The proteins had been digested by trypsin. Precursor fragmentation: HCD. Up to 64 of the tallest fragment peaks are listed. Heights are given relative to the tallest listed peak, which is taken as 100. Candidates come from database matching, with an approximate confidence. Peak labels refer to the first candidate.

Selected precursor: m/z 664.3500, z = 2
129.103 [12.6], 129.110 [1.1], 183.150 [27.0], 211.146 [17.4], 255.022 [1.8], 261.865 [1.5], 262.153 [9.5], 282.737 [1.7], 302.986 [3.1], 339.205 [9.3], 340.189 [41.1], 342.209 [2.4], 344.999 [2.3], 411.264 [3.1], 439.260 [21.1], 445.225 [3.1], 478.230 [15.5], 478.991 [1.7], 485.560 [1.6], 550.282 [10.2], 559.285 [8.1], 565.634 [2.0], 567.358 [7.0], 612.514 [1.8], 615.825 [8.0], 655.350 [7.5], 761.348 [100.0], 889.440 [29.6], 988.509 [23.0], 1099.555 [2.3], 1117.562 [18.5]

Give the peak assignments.
262.153 is y2; 478.230 is y4; 761.348 is y7; 889.440 is y8; 445.225 is y8^2; 988.509 is y9; 1117.562 is y10; 559.285 is y10^2; 615.825 is y11^2; 211.146 is b2; 340.189 is b3; 439.260 is b4; 567.358 is b5; 1099.555 is y10-H2O; 550.282 is y10-H2O^2; 183.150 is a2; 411.264 is a4; 655.350 is p-H2O^2

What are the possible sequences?
PIQ[Deamidated]VKPADSESR
Confidence in the match: 99%

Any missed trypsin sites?
No site was missed.

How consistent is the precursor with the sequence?
theoretical_mz=664.3462; error=+5.6 ppm.